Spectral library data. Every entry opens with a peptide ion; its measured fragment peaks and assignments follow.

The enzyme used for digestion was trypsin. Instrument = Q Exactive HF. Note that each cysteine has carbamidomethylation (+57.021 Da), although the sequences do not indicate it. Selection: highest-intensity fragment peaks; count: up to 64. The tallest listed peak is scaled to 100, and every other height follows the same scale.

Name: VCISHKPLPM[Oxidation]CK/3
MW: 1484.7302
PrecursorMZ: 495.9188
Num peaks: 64
110.072 61 Imm-H
117.103 60
129.103 45 y1-H2O
130.087 10 y1-NH3
133.043 16 Imm-C(cam)
136.076 11
143.118 12
147.113 12 y1
156.077 6
169.097 6
181.097 4
183.113 5
183.149 18
197.104 11
208.072 7
211.144 7
225.099 50
232.112 24 a2
243.079 13
245.096 11
246.127 35
260.107 39 b2
266.161 41
274.122 5
289.134 7 y2-H2O
302.161 5
307.143 32 y2
320.173 17 int. ISH-H2O
335.181 7 int. SHK-H2O
338.183 15 int. ISH
353.194 25 int. SHK
361.154 6 int. CIS
381.188 6 y6++
390.184 4 y3-CH4SO
405.125 5 int. PM[Oxidation]C
454.179 6 y3
466.279 16 int. ISHK
470.217 9
480.202 7
481.765 5 y8-CH4SO++
487.234 55 y4-CH4SO
498.213 7 int. CISH
508.772 5
513.765 8 y8++
525.285 6 y9-CH4SO++
533.221 6 y4-H2O
551.232 100 y4
557.282 10 y9++
563.331 6
581.823 9 y10-CH4SO++
609.285 4
613.823 8 y10++
626.311 28
661.841 20 y11-CH4SO++
664.317 7 y5
676.415 5
685.825 5
693.839 23 y11++
697.370 36 y6-CH4SO
761.369 66 y6
825.468 15 y7-CH4SO
836.440 8
889.460 12 y7
1049.548 5
Estimated confidence: 0.99

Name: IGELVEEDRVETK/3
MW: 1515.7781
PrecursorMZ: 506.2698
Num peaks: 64
110.072 66
112.087 10 Imm-R-NH3
120.081 88
129.103 76 y1-H2O
130.086 45 y1-NH3
136.076 40
141.066 16
143.118 24 a2
147.113 62 y1
159.077 28 int. GE-CO
169.133 15
171.113 67 b2
175.119 32
185.056 10
185.165 40 int. LV-CO
187.072 71 int. GE
197.128 17
201.123 17 int. VE-CO
213.160 12 int. LV
215.139 30 int. EL-CO
229.119 9 int. VE
230.150 13 y2-H2O
233.165 27
243.134 21 int. EL
248.161 72 y2
251.150 9
272.159 21 a3
280.140 42
288.203 10
300.156 90 b3
365.193 15
373.688 9
374.200 9 y6++
393.225 25
399.225 10 int. GELV
462.247 9
464.226 8
494.243 8 y8-H2O++
503.246 18 y8++
552.780 39 y9++
609.324 28 y10++
631.401 19
632.376 19 y5
673.842 14 y11++
702.355 46 y12++
747.402 18 y6
751.328 24
758.333 10
817.437 9
857.399 16
858.416 9
859.403 11
876.445 30 y7
877.434 15
878.420 8
970.477 9
987.477 18 y8-H2O
988.477 20 y8-H2O iso1
1005.486 100 y8
1104.555 46 y9
1128.552 8
1156.558 20
1157.547 12
1217.644 14 y10
Estimated confidence: 0.99

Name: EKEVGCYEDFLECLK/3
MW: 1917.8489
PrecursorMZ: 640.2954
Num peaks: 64
133.043 14 Imm-C(cam)
136.076 100 Imm-Y
143.119 5
147.113 16 y1
159.113 7
165.055 7
169.097 5
173.129 5
175.119 8
182.082 31
183.113 5
186.088 6
187.108 12
200.140 6
218.060 11 int. GC
223.108 11
225.099 12
228.135 20
233.165 8 int. FL-CO
235.108 14 int. DF-CO
240.134 16 b2-H2O
243.134 6 int. LE
246.127 8
251.103 6
258.145 8 b2
260.198 13 y2
261.161 5 int. FL
263.104 6 int. DF
265.119 6 int. YE-CO
269.113 41
288.203 6
290.080 7 int. EC
293.113 11 int. YE
312.156 7
351.166 7
369.177 7 b3-H2O
387.187 6 b3
400.160 5
401.167 8
403.161 12
408.141 9 int. YED
420.229 25 y3
468.246 12 b4-H2O
486.259 6 b4
500.236 6
505.233 5 int. EDFL
522.277 6
525.268 5 b5-H2O
528.319 6
531.260 12 y4-H2O
534.365 5
542.297 5
549.272 41 y4
628.290 6
662.355 34 y5
685.298 12 b6-H2O
703.310 7 b6
727.366 13
809.424 23 y6
924.451 30 y7
1035.481 6 y8-H2O
1053.498 11 y8
1055.657 6
1110.446 7 b9
Estimated confidence: 0.99

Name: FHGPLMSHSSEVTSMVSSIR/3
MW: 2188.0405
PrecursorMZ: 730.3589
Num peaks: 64
155.082 5 int. GP
166.061 19
169.097 3
175.120 10 y1
183.150 4 int. PL-CO
195.088 5 int. HG
197.104 3 int. SH-CO
211.145 4 int. PL
212.119 12
213.087 3
225.099 7 int. SH
240.135 7
257.140 27 a2
268.109 30
268.166 9 int. GPL
285.135 100 b2
342.156 17 b3
440.221 5
454.219 4 b8++
458.712 3
462.270 13 y4
497.736 5 b9++
514.726 4
523.232 5
532.238 11 b10-H2O++
561.338 13 y5
579.245 4
587.350 3
588.255 7
588.345 3
595.302 4
596.765 6 b11-H2O++
605.288 3
605.772 11 b11++
623.295 9
655.306 3 b12++
655.806 3 b12++ iso1
681.328 3 y19+++
683.330 3 b6
692.382 10 y6
701.341 3 y13-H2O++
710.343 10 y13++
710.854 3
752.361 4 b7-H2O
753.866 4 y14++
770.367 6 b7
779.411 30 y7
880.457 45 y8
908.392 4
924.458 6 y17++
924.954 7 y17++ iso1
926.407 5
943.961 7 y18-H2O++
944.463 9 y18-NH3++
952.966 23 y18++
979.527 20 y9
1025.477 3
1108.566 12 y10
1195.601 22 y11
1201.636 7
1264.628 3 y12-H2O
1282.633 27 y12
1419.698 7 y13
1506.724 7 y14
Estimated confidence: 0.99

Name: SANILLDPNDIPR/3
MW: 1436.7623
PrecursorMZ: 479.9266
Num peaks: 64
104.053 2
110.072 100
111.069 2
112.088 3 Imm-R-NH3
129.103 2
136.076 11
138.066 6
171.149 8
175.119 7 y1
185.165 2
199.145 6
213.160 2
214.640 13
228.114 5
235.144 12
244.167 2
254.161 2
256.109 2
263.139 12
272.173 7 y2
273.135 31
301.130 24
312.167 6
320.680 5
328.187 3
347.689 2 y6-NH3++
348.187 3
356.199 50 y6++
362.208 4
382.188 8
399.225 2
400.197 5
411.248 2
414.215 2
428.273 8
470.254 3 y8++
470.756 4
471.266 2
499.267 5
519.788 3
520.290 10
526.275 2
555.288 2
569.324 9
569.825 25
616.371 2
623.327 4
640.353 4 y11++
650.857 5
651.357 26
687.406 2
694.371 3 y6-NH3
711.389 4 y6
727.385 3 b7
809.396 3 y7-NH3
810.396 4
826.420 2 y7
827.419 3
922.481 2 y8-NH3
923.482 3
939.503 2 y8
940.501 3
1022.545 1
1039.576 2
Estimated confidence: 0.90